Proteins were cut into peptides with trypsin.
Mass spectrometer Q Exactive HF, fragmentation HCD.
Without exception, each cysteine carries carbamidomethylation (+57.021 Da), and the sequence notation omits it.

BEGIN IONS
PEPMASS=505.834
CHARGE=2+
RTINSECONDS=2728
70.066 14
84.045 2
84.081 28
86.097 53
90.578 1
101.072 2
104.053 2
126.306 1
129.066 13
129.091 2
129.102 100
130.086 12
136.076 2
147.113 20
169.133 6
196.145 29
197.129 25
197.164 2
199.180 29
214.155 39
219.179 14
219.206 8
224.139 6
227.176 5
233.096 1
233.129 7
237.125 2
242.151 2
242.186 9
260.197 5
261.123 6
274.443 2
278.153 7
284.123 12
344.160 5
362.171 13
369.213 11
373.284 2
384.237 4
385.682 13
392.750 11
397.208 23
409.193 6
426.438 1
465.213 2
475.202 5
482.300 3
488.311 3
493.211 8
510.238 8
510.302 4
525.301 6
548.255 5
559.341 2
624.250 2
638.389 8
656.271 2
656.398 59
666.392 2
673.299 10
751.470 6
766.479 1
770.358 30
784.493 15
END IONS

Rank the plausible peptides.
LLKPADIIK
Chance of being right: 99%
Other candidates: none close

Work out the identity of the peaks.
| m/z | ion |
|---|---|
| 70.066 | immonium P |
| 84.081 | immonium K-NH3 |
| 86.097 | immonium L/I |
| 129.102 | y1-H2O+ |
| 130.086 | y1-NH3+ |
| 147.113 | y1+ |
| 199.180 | a2+ |
| 227.176 | b2+ |
| 242.186 | y2-H2O+ |
| 260.197 | y2+ |
| 284.123 | PAD internal |
| 373.284 | y3+ |
| 384.237 | y7-NH3++ |
| 392.750 | y7++ |
| 397.208 | PADI internal |
| 488.311 | y4+ |
| 559.341 | y5+ |
| 638.389 | b6+ |
| 656.398 | y6+ |
| 751.470 | b7+ |
| 766.479 | y7-H2O+ |
| 784.493 | y7+ |